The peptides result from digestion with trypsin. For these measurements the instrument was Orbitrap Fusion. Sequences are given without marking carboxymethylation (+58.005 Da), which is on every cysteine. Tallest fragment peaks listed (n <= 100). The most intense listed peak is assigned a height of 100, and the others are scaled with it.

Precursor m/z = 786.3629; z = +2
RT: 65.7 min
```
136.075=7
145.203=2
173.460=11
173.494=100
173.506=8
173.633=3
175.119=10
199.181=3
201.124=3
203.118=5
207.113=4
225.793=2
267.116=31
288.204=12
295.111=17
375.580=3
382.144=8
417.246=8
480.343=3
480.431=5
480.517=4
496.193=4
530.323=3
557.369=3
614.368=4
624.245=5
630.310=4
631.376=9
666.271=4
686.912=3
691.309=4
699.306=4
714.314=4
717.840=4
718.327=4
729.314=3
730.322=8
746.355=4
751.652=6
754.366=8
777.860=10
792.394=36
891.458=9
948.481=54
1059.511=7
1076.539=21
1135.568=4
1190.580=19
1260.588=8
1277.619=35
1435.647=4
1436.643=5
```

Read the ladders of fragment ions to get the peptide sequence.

The precursor at m/z 786.3629 with charge 2+ has a neutral mass of 1570.711 Da.

y fragments, read from the C-terminus, starting with one water and one proton (19.018):
y1 175.119: +156.101 = R
y2 288.204: +113.085 = L/I
y3 417.246: +129.042 = E
y4 530.323: +113.077 = L/I
y5 631.376: +101.053 = T
y6 792.394: +161.018 = C(+58.01)
y7 891.458: +99.064 = V
y8 948.481: +57.023 = G
y9 1076.539: +128.058 = Q
y10 1190.580: +114.041 = N
y11 1277.619: +87.039 = S
Delta (MH+ - last y): 294.10 = a mass that would fit F + M(+15.99), or M + Y

b series, N-terminal residue first, counted from a proton (1.007):
b2 295.111: +294.104 = a mass that would fit F + M(+15.99), or M + Y
b3 382.144: +87.033 = S
b5 624.245: +242.101 = a mass that would fit N + Q

What the steps support is [294.104 Da]SNQGVCTLELR; they leave the rest open. I and L are not distinguished.

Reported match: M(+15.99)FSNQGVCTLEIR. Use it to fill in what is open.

- M(+15.99)F: calculated 294.104, observed 294.104
Its calculated mass is 1570.712 Da, and the precursor gives 1570.711.

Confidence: 99%
Identified fragments:
175.119 → y1
267.116 → a2
288.204 → y2
295.111 → b2
382.144 → b3
417.246 → y3
530.323 → y4
624.245 → b5
630.310 → y11-H2O^2
631.376 → y5
754.366 → parent-CH4SO^2
792.394 → y6
891.458 → y7
948.481 → y8
1059.511 → y9-NH3
1076.539 → y9
1190.580 → y10
1260.588 → y11-NH3
1277.619 → y11